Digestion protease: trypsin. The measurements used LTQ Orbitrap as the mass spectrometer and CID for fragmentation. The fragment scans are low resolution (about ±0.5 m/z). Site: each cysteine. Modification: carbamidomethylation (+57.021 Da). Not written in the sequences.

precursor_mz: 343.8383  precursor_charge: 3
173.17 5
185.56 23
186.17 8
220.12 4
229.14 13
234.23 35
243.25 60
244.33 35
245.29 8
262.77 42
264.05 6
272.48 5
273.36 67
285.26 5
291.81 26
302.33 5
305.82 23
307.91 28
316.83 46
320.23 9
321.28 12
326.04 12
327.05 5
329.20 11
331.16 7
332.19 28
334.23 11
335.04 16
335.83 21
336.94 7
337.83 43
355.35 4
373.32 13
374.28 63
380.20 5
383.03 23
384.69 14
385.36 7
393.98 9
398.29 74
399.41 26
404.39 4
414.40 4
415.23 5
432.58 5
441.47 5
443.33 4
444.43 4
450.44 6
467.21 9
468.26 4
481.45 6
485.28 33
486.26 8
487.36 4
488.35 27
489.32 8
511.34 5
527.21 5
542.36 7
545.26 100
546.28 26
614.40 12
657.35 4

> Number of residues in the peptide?
The peptide is 9 residues long.

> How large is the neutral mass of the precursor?
With 1.00728 as the proton mass, (m/z − 1.00728) × 3 = 1028.493 Da.

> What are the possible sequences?
HFISGDEPK
Certainty: 0.99

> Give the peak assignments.
373.32  y3
488.35  y4
545.26  y5
273.36  y5(2+)
316.83  y6(2+)
285.26  b2
398.29  b3
485.28  b4
243.25  b4(2+)
542.36  b5
657.35  b6
329.20  b6(2+)
393.98  b7(2+)
614.40  y6-H2O
307.91  y6-H2O(2+)
234.23  b4-H2O(2+)
262.77  b5-H2O(2+)
320.23  b6-H2O(2+)
337.83  p-H2O(3+)
399.41  b3 isotope
486.26  b4 isotope
489.32  y4 isotope
546.28  y5 isotope

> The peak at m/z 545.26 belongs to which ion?
That's y5 at m/z 545.26, in other words the last 5 residues (GDEPK), charge 1+.

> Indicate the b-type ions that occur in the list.
b2, b3, b4, b5, b6 and b7.

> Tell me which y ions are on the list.
y3, y4, y5 and y6.

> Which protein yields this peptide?
2',3'-cyclic-nucleotide 3'-phosphodiesterase (Cnp, P16330), residues 224 to 232.